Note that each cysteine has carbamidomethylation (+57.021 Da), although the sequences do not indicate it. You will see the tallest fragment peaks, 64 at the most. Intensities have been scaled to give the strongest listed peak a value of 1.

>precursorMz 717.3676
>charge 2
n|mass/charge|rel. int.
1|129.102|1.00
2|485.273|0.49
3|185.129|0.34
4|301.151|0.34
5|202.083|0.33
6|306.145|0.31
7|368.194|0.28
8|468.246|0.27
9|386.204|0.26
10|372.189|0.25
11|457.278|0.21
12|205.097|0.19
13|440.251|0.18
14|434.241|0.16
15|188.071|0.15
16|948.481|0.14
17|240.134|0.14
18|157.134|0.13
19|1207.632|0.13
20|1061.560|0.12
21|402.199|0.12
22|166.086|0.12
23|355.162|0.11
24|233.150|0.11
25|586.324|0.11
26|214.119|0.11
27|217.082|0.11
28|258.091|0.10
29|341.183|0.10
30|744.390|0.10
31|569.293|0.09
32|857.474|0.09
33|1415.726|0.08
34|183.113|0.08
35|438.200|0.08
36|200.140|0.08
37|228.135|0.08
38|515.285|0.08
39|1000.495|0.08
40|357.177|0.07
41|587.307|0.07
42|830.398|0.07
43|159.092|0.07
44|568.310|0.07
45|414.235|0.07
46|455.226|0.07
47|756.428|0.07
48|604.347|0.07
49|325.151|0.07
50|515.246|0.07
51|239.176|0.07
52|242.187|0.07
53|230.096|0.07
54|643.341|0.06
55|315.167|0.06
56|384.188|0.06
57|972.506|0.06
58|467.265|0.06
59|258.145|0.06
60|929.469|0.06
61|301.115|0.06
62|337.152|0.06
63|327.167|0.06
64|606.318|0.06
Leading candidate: DEKLTQDGLKTW [0.99]
Chemical formula: C63H100N16O22; Theoretical neutral mass: 1432.7198 Da; Precursor mass error: +0.6 ppm; Intensity explained: 24%; Backbone bonds with an ion: 7 of 11; Protein: Protein disulfide-isomerase 2 (pdi-2, Q17770); Position in protein: 213-224; Organism: Caenorhabditis elegans; Measured neutral mass: 1432.721 Da; Residues whose order the peaks leave open: D1-K3, Q6-D7, G8-L9
Annotated peaks:
m/z 205.097: y1
m/z 306.145: y2
m/z 434.241: y3
m/z 604.347: y5
m/z 948.481: y8
m/z 1061.560: y9
m/z 587.307: b5
m/z 830.398: b7
m/z 1000.495: b9
m/z 355.162: b3-H2O
m/z 468.246: b4-H2O
m/z 569.293: b5-H2O
m/z 606.318: b11-H2O++
m/z 217.082: a2
m/z 972.506: a9
m/z 301.115: internal QDG
m/z 414.235: internal DGLK
m/z 159.092: W immonium

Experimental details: Organism(s): Caenorhabditis elegans. Sample details: strain: syp-4::ha(ie29); gfp::cosa-1(meIs8); genotype: HA-tagged SYP-4, GFP-tagged COSA-1; material: meiotic nuclei from germline; time: young adult (48 hours after L1); medium: peptone-enriched nematode growth medium with E. coli OP50; treatment: bait: anti-HA antibody (SYP-4::HA); extract: anti-HA immunoprecipitation, in-gel digestion. Digestion: chymotrypsin.